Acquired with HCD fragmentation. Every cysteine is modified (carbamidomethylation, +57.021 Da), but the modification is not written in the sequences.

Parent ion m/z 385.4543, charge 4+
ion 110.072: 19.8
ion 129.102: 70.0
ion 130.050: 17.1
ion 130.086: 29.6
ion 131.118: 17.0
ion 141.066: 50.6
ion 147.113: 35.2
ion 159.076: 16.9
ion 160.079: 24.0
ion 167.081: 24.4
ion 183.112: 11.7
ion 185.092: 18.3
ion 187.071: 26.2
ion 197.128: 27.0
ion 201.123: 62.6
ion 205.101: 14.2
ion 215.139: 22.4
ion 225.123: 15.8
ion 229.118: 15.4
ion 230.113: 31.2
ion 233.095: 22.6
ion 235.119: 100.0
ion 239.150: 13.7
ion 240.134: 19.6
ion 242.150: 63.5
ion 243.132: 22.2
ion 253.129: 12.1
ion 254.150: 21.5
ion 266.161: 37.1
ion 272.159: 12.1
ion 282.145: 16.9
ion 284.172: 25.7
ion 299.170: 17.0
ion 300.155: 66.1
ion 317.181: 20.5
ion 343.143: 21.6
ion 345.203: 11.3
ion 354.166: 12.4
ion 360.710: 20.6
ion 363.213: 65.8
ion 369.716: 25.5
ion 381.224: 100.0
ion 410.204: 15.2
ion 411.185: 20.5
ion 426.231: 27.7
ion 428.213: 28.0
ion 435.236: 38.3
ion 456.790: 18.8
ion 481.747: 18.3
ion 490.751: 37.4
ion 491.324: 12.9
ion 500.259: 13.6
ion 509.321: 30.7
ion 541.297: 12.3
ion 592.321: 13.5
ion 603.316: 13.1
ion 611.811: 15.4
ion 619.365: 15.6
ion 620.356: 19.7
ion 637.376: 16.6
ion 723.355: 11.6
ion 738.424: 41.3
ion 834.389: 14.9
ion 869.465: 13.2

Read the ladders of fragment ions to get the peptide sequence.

The precursor sits at m/z 385.4543 with charge 4+, so the neutral mass is 1537.788 Da.

y series, C-terminal end first, starting from the mass of water plus a proton (19.018):
y1 147.113: +128.095 = K
y2 284.172: +137.059 = H
y3 381.224: +97.052 = P
y4 509.321: +128.097 = K
y5 637.376: +128.055 = Q
y6 738.424: +101.048 = T
y7 869.465: +131.041 = M
What is left from the last y ion to MH+: 669.33 = unidentified residues

b ladder, read from the N-terminal end, beginning with a proton (1.007):
b? 187.071: +186.064 = a gap, perhaps W, or A + D, or E + G
b? 300.155: +113.084 = L/I
b? 428.213: +128.058 = Q
b? 541.297: +113.084 = L/I

Joining the ladders at b 541.297 and y 869.465: 129.04 = E

From these steps alone: [gap 186.064]LQLEMTQKPHK. L stands for leucine or isoleucine, which have the same mass.

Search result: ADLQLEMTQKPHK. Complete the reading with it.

AD accounts for the 186.064 gap (calc. 186.064).
Whole peptide: calculated 1537.792 Da, measured 1537.788.

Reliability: 0.99
Peaks accounted for: 147.113 y_1, 284.172 y_2, 381.224 y_3, 509.321 y_4, 637.376 y_5, 738.424 y_6, 369.716 y_6(2+), 869.465 y_7, 435.236 y_7(2+), 187.071 b_2, 300.155 b_3, 428.213 b_4, 541.297 b_5, 129.102 y_1-H2O, 130.086 y_1-NH3, 266.161 y_2-H2O, 363.213 y_3-H2O, 620.356 y_5-NH3, 360.710 y_6-H2O(2+), 426.231 y_7-H2O(2+), 490.751 y_8-H2O(2+), 611.811 y_10-NH3(2+), 282.145 b_3-H2O, 410.204 b_4-H2O, 411.185 b_4-NH3, 159.076 a_2, 272.159 a_3, 201.123 int DL-CO, 205.101 int MT-CO, 215.139 int LE-CO, 225.123 int LE-H2O, 229.118 int DL, 230.113 int TQ, 233.095 int MT, 235.119 int PH, 242.150 int LQ, 243.132 int LE, 110.072 Imm-H